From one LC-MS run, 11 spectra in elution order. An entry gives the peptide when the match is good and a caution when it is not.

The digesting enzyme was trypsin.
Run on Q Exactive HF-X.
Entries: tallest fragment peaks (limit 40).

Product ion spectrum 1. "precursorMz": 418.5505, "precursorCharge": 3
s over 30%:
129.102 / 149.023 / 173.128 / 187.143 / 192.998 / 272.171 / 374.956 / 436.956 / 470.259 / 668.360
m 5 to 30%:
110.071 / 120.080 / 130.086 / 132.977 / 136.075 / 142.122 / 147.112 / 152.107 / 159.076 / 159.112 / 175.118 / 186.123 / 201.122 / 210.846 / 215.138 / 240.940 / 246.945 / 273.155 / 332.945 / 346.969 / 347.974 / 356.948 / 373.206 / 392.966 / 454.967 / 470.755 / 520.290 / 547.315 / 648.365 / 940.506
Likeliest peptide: no confident match

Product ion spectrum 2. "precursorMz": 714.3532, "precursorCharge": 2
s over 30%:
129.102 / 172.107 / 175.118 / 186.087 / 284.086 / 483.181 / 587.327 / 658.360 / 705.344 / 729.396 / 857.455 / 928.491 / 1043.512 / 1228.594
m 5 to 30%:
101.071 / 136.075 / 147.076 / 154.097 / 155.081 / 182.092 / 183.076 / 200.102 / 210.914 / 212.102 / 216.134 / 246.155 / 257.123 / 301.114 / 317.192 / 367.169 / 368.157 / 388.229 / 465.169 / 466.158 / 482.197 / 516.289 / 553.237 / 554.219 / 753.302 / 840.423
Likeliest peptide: unassigned

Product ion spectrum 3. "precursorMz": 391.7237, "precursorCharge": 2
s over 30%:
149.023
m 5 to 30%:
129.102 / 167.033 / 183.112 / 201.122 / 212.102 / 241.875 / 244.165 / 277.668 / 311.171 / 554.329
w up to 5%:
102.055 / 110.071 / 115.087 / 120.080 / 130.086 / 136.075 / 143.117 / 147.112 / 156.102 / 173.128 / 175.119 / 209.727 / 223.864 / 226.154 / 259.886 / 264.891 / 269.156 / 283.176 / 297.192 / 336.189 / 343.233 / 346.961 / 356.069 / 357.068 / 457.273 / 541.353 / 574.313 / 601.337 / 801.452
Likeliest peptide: EVPNVPK - 90%
Matched intensity: 30%
Cleavages seen: 5 of 6
Explained peaks: 147.112 (y1); 244.165 (y2); 343.233 (y3); 457.273 (y4); 554.329 (y5); 277.668 (y5(2+)); 129.102 (y1-H2O); 130.086 (y1-NH3); 226.154 (y2-H2O); 269.156 (y5-NH3(2+)); 102.055 (a1); 201.122 (a2); 311.171 (int VPN)

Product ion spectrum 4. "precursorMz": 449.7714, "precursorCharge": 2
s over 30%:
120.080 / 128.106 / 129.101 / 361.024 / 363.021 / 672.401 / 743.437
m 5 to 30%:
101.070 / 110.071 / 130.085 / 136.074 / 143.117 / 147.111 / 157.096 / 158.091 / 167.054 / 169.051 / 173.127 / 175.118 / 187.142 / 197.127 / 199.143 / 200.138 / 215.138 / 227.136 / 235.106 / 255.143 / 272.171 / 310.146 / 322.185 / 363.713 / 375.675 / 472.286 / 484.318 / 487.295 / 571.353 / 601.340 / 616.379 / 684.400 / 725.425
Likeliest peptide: LTAEVLPR - 70%; other - 30%
Explained peaks: 175.118 (y1); 272.171 (y2); 484.318 (y4); 684.400 (y6); 215.138 (b2); 158.091 (y1-NH3); 255.143 (y2-NH3); 197.127 (b2-H2O); 187.142 (a2)

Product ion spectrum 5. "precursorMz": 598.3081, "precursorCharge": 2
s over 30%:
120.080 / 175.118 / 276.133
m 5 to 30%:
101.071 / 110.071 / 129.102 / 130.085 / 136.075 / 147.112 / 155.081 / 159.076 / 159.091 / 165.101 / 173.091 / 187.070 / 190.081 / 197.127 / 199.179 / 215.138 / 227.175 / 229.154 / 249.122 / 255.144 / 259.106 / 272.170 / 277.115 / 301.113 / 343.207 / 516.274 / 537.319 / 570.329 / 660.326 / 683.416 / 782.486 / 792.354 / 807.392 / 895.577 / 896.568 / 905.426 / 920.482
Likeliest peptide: no confident match

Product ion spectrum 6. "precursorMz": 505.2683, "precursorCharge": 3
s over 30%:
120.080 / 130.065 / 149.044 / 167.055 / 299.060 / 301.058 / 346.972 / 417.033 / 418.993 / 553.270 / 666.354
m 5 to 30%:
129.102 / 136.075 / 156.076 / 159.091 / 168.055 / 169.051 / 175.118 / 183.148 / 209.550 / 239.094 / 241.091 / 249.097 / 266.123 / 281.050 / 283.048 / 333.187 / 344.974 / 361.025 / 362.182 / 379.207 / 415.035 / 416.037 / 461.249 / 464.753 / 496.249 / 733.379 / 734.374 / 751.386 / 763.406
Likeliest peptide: not identified

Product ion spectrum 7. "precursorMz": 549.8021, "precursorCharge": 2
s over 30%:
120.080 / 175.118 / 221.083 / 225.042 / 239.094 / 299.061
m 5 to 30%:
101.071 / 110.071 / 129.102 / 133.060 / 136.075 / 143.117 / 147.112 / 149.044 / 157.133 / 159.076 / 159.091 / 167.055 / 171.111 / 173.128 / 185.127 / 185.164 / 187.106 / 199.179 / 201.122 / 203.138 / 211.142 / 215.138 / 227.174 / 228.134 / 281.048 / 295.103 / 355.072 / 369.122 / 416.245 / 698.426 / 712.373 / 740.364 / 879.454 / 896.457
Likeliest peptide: no reliable match

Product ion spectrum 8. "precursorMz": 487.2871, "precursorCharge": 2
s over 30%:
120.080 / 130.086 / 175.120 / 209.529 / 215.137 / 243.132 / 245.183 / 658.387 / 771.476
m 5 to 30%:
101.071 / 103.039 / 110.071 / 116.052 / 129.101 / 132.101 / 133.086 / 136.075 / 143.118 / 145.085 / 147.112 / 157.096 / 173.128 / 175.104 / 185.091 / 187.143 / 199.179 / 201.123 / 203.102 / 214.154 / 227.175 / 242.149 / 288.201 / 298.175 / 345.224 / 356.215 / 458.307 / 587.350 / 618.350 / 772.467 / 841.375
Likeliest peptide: TTLAELIGR - 95%
Matched intensity: 26%
Cleavages seen: 6 of 8
Explained peaks: 175.120 (y1); 345.224 (y3); 458.307 (y4); 587.350 (y5); 658.387 (y6); 771.476 (y7); 203.102 (b2); 185.091 (b2-H2O); 298.175 (b3-H2O); 356.215 (int ELI)

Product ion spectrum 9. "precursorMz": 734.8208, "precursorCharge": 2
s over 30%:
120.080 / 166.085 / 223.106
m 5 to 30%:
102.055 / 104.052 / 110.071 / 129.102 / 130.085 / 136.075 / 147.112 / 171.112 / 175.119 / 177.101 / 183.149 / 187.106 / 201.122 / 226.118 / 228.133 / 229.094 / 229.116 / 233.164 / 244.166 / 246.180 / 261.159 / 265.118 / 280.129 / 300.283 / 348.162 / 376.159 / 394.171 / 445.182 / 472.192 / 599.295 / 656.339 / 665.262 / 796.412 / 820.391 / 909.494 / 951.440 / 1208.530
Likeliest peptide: not identified

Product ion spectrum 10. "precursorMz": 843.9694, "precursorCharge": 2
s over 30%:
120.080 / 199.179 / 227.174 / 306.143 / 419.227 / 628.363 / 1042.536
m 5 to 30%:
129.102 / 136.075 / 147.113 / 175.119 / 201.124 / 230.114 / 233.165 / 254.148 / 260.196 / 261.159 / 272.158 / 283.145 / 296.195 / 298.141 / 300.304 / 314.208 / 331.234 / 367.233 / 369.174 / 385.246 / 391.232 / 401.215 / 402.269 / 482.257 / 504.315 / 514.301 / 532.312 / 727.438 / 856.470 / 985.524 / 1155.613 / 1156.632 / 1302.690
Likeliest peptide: ILSAFIGEEVPEAALK - 99%
Matched intensity: 90%
Cleavages seen: 14 of 15
Explained peaks: 147.113 (y1); 260.196 (y2); 331.234 (y3); 402.269 (y4); 628.363 (y6); 727.438 (y7); 856.470 (y8); 985.524 (y9); 1042.536 (y10); 1155.613 (y11); 1302.690 (y12); 227.174 (b2); 314.208 (b3); 385.246 (b4); 532.312 (b5); 1156.632 (b11); 129.102 (y1-H2O); 296.195 (b3-H2O); 367.233 (b4-H2O); 514.301 (b5-H2O); 199.179 (a2); 504.315 (a5); 201.124 (int LS); 233.165 (int FI-CO); 254.148 (int LSA-H2O); 261.159 (int FI); 272.158 (int LSA); 298.141 (int PEA); 306.143 (int SAF); 369.174 (int PEAA); 419.227 (int LSAF); 482.257 (int PEAAL); 120.080 (imm(F))

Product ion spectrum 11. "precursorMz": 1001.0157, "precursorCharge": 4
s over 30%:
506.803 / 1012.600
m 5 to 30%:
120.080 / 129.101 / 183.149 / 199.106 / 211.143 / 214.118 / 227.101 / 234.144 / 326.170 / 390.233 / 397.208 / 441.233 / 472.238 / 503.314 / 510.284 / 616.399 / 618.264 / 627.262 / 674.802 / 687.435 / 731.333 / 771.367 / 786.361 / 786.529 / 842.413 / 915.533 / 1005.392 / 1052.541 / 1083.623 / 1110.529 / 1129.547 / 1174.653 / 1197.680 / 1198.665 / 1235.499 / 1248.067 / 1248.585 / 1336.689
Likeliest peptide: LTAGEMQGGC[Carbamidomethyl]FTISSLGGIGTTHFAPIVNAPEVAILGVSK - 90%
Matched intensity: 71%
Cleavages seen: 14 of 39
Explained peaks: 234.144 (y2); 390.233 (y4); 503.314 (y5); 616.399 (y6); 687.435 (y7); 915.533 (y9); 1012.600 (y10); 506.803 (y10(2+)); 1083.623 (y11); 1197.680 (y12); 1174.653 (y24(2+)); 472.238 (b5); 731.333 (b7); 1005.392 (b10); 1248.067 (b25(2+)); 129.101 (y1-H2O); 1235.499 (b12-H2O); 183.149 (int PI-CO); 199.106 (int PE-CO); 211.143 (int PI); 214.118 (int VN); 227.101 (int PE); 326.170 (int PEV); 397.208 (int APEV); 120.080 (imm(F))